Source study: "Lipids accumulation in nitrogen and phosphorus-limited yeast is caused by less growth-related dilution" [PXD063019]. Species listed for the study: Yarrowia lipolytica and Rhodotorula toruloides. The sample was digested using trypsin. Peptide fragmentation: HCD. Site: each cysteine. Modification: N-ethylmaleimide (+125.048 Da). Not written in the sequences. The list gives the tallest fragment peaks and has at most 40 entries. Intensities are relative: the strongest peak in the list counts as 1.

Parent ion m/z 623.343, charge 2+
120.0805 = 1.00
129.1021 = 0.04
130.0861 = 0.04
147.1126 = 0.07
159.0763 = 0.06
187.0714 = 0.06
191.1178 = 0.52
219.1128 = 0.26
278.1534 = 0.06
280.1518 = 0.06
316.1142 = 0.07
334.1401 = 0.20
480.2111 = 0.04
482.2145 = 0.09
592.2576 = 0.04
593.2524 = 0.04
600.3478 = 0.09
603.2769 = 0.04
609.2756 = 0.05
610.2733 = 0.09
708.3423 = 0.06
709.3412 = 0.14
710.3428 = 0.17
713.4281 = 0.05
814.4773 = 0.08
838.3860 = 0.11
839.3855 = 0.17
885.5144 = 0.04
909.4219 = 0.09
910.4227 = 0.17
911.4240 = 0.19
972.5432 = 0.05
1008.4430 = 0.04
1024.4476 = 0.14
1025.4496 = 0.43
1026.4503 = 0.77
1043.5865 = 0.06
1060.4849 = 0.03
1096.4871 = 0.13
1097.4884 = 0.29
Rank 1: TTASATISAAPVR
Estimated confidence: probable, 90%
Could also be: none close
Modifications: none | Formula: C52H92N16O19 | Calculated mass: 1244.6725 Da | Matched intensity: 6% | Order taken from the database: S8-R13
Assignments: 600.3478: y6, 713.4281: y7, 814.4773: y8, 885.5144: y9, 972.5432: y10, 1043.5865: y11